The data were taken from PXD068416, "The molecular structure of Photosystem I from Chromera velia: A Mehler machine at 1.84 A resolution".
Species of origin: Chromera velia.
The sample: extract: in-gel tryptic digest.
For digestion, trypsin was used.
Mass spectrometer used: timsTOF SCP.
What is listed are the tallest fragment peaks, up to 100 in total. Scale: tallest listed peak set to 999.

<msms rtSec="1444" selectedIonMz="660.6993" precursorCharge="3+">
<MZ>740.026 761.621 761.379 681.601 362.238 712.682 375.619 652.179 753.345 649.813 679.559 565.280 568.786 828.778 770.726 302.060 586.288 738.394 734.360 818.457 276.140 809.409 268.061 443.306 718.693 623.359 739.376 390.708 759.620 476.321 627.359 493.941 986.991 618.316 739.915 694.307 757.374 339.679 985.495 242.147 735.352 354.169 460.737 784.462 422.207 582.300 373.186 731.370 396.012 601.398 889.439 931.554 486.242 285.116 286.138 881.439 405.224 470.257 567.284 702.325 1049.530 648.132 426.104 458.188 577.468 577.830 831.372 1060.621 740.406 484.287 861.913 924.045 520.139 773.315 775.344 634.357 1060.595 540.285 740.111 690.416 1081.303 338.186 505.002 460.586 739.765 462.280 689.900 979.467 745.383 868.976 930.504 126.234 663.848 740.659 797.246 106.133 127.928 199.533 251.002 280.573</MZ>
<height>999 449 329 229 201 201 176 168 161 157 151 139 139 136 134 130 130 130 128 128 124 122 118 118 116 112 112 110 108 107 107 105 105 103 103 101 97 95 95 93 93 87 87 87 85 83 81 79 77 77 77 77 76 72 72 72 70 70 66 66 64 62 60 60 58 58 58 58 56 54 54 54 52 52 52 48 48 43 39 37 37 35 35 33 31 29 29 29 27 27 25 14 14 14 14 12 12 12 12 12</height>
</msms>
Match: HGVQE(+14.02)LEIELQSQLSKK (35%); none of these (65%)
Observed mass: 1979.076 Da
Peak identities:
m/z 362.238: y3
m/z 690.416: y6
m/z 818.457: y7
m/z 931.554: y8
m/z 1060.595: y9
m/z 422.207: b4
m/z 565.280: b5
m/z 339.679: b6 2+
m/z 460.737: b8 2+
m/z 1049.530: b9
m/z 276.140: b3-H2O